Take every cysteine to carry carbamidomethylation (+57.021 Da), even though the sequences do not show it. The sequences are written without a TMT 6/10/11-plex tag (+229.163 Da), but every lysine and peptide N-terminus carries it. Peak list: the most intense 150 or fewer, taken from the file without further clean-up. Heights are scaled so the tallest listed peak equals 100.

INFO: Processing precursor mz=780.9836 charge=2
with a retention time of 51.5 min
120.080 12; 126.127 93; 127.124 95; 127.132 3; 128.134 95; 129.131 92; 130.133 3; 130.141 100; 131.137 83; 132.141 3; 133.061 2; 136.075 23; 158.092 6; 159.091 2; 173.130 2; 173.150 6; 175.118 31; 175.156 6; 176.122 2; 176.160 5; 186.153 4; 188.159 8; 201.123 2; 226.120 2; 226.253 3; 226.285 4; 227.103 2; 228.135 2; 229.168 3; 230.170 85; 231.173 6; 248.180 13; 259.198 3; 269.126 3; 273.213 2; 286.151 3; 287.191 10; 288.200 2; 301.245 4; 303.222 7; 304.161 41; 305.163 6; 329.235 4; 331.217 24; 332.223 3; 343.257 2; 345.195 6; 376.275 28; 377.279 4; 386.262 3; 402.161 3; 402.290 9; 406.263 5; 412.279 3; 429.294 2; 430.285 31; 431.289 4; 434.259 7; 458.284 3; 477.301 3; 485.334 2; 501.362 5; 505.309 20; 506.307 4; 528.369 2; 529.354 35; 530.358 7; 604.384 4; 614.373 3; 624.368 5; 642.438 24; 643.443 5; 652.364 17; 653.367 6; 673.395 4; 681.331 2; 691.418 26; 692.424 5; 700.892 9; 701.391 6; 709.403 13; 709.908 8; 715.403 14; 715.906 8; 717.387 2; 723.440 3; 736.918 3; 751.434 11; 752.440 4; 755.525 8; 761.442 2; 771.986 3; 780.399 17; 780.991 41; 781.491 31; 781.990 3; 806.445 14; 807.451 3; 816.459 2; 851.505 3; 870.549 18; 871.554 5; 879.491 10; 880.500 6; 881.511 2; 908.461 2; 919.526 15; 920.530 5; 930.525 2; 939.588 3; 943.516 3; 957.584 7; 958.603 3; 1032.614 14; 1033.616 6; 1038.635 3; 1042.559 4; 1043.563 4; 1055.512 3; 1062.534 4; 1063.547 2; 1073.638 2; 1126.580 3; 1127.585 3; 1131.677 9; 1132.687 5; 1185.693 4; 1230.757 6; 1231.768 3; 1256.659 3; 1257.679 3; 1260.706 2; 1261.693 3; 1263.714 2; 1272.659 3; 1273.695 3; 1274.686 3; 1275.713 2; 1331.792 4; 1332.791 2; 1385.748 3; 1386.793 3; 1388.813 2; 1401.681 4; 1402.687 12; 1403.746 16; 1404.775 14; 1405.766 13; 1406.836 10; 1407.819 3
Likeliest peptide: TVVLLDSVEK, probability 0.99
Calculated monoisotopic mass: 1559.9540 Da
Share of listed intensity explained: 60%
Bonds covered: 8 of 9
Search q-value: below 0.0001
Protein's organism: Homo sapiens
Neutral mass: 1559.953 Da
Assignments:
- 376.275: y1 +K
- 604.384: y3 +VE
- 691.418: y4 +S
- 806.445: y5 +D
- 919.526: y6 +L
- 1032.614: y7 +L
- 1131.677: y8 +V
- 1230.757: y9 +V
- 331.217: b1 +T
- 430.285: b2 +V
- 529.354: b3 +V
- 642.438: b4 +L
- 755.525: b5 +L
- 870.549: b6 +D
- 957.584: b7 +S
- 1185.693: b9 +VE
- 412.279: b2-H2O
- 1038.635: b8-H2O
- 303.222: a1
- 402.290: a2
- 501.362: a3
- 771.986: p-H2O^2
- 230.170: cleaved tag
- 126.127: reporter ion
- 127.124: reporter ion
- 127.132: reporter ion
- 128.134: reporter ion
- 129.131: reporter ion
- 130.133: reporter ion
- 130.141: reporter ion
- 131.137: reporter ion
- 132.141: reporter ion M+1
- 231.173: cleaved tag M+1
- 332.223: b1 M+1
- 377.279: y1 M+1
- 431.289: b2 M+1
- 530.358: b3 M+1
- 643.443: b4 M+1
- 692.424: y4 M+1
- 807.451: y5 M+1
- 871.554: b6 M+1
- 920.530: y6 M+1
- 1033.616: y7 M+1
- 1132.687: y8 M+1
- 1231.768: y9 M+1

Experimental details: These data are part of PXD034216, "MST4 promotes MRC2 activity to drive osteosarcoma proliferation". The sample was taken from Homo sapiens. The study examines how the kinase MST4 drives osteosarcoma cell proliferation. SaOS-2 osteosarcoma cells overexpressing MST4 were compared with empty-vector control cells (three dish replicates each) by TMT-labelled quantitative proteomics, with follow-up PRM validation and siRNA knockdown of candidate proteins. Sample conditions: strain: SaOS-2; material: osteosarcoma cells; tmt mix: MST4 overexpression and empty vector control, three replicates each. Cleavage enzyme: trypsin. Recorded with HCD fragmentation (instrument: Orbitrap Fusion).